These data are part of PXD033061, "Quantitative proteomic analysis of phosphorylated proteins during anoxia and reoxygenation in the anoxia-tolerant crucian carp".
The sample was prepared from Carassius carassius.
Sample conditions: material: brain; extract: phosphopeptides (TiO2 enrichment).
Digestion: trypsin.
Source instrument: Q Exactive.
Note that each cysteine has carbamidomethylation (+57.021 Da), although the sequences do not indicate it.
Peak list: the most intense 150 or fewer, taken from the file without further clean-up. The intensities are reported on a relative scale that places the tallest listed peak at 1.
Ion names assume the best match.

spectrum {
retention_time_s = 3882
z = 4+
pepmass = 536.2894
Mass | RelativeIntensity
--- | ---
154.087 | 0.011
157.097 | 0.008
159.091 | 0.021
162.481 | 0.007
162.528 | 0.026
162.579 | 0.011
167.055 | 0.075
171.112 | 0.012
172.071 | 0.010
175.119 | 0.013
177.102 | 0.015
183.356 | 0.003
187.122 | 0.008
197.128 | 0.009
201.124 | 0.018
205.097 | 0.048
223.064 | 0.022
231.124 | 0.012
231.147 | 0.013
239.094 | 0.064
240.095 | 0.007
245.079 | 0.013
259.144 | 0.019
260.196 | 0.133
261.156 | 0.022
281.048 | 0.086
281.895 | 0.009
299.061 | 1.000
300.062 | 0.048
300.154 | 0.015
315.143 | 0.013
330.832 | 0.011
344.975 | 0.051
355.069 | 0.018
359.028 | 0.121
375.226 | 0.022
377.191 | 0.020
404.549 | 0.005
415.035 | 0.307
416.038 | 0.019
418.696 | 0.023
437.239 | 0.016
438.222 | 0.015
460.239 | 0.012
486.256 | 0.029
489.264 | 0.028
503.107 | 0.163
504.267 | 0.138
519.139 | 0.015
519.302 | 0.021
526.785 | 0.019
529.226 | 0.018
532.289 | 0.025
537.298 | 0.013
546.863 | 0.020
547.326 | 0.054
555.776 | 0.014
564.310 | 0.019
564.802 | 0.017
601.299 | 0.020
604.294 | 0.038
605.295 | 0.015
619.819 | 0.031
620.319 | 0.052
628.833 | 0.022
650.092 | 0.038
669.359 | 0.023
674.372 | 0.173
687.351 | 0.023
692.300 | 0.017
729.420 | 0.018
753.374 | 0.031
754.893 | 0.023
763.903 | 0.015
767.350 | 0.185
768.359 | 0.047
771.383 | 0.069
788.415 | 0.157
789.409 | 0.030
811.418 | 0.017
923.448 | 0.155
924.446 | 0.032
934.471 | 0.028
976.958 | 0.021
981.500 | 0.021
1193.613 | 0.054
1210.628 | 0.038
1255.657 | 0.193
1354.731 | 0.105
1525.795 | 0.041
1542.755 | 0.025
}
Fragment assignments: 260.196 y2+; 375.226 y3+; 504.267 y4+; 674.372 y6+; 788.415 y7+; 547.326 b5+; 564.310 b9++; 1255.657 b10+; 1354.731 b11+; 1525.795 b13+; 486.256 y4-H2O+; 771.383 y7-NH3+; 259.144 b2-NH3+; 619.819 b10-NH3++; 669.359 b11-NH3++; 754.893 b13-NH3++; 300.154 internal GLE; 159.091 imm W
Possible identities:
* KFTGIKHEWQVNGLEDIK, probability 0.99
Mods: none
Precursor mass error: +0.7 ppm
Share of listed intensity explained: 27%
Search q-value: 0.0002
Protein: Cofilin-1 (cfl1, A0A6P6L9Z3)
Position in protein: 124-141
Observed mass: 2141.128 Da
Stretches of unproven order: K1-I5, K6-W9, I17-K18